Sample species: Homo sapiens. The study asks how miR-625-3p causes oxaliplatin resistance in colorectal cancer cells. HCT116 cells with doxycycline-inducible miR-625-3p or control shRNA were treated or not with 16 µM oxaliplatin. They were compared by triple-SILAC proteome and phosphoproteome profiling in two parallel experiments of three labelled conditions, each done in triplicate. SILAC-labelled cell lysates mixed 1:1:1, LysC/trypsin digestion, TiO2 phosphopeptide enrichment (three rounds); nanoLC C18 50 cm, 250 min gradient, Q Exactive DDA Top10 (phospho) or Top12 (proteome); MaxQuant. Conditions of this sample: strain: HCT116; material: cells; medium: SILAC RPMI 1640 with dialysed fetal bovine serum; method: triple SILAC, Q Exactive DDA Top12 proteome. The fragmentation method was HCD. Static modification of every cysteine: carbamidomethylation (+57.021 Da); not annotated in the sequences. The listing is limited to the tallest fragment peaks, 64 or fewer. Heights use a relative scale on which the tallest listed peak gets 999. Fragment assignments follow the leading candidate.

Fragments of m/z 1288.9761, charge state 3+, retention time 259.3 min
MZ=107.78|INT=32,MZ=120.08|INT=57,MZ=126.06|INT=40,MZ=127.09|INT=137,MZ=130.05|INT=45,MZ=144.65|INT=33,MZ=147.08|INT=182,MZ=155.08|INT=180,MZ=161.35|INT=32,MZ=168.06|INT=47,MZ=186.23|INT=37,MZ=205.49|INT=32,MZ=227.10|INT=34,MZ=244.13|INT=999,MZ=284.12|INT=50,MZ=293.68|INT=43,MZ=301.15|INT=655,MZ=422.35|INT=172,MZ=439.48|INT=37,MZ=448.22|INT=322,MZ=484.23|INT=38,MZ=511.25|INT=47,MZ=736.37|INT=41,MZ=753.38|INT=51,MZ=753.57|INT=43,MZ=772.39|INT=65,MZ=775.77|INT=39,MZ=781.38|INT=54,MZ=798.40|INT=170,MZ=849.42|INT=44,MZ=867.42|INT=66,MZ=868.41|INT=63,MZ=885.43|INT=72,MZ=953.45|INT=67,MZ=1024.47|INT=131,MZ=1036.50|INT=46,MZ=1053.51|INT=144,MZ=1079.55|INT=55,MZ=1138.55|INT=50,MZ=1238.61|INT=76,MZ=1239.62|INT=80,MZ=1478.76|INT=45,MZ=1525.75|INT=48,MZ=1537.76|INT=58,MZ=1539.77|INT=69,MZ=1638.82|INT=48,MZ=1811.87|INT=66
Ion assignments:
147.08: y1
244.13: y2
301.15: y3
448.22: y4
772.39: y7
1024.47: y9
1238.61: y11
1539.77: y14
1638.82: y15
798.40: b8
885.43: b9
1053.51: b11
130.05: y1-NH3
227.10: y2-NH3
284.12: y3-NH3
781.38: b8-NH3
867.42: b9-H2O
868.41: b9-NH3
1036.50: b11-NH3
1537.76: b29-H2O 2+
127.09: internal GP-CO
155.08: internal GP
120.08: immonium F
1239.62: y11 13C
Interpretation: SSLGPENLSPAPWSLGDFEQLVTSLTLHDPNIFGPQ picked at isotope +1
Posterior probability: 90%
Modifications: none | Formula: C175H263N43O56 | Share of listed intensity explained: 77% | Bond coverage: 12 of 35 | Protein match: Ran guanine nucleotide release factor (RANGRF, Q9HD47) | Species: Homo sapiens | Neutral mass: 3863.906 Da (M+1 peak)